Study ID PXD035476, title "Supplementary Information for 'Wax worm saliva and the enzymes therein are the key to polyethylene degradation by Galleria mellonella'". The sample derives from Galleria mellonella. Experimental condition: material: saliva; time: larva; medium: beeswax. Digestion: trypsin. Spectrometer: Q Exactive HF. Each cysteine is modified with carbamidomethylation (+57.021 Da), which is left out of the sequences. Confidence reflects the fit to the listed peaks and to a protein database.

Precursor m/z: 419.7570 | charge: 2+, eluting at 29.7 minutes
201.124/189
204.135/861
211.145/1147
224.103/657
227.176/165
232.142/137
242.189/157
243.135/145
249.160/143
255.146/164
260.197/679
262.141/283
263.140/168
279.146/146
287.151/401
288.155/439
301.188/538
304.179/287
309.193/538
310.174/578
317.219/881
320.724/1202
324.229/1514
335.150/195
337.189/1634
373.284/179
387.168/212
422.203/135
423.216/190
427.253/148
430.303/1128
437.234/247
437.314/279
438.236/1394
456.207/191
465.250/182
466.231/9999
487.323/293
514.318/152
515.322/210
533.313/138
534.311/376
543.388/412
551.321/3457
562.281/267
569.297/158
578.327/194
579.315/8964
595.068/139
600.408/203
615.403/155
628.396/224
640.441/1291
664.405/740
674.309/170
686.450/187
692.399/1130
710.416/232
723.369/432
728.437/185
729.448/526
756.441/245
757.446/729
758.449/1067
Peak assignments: 260.197 y2 +IK, 373.284 y3 +I, 430.303 y4 +G, 543.388 y5 +I, 640.441 y6 +P, 320.724 y6^2+, 466.231 b5, 579.315 b6 +I, 692.399 b7 +I, 242.189 y2-H2O, 438.236 a5, 551.321 a6, 664.405 a7, 211.145 int. PI, 227.176 int. II
Proposed peptides:
1. [Gln->pyro-Glu]-QSPIGIIK [99%]
Formula: C39H67N9O11 | Precursor mass error: +4.1 ppm | Intensity explained: 64% | Bond coverage: 6 of 7 | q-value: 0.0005 | Protein's organism: Galleria mellonella | Measured neutral mass: 837.499 Da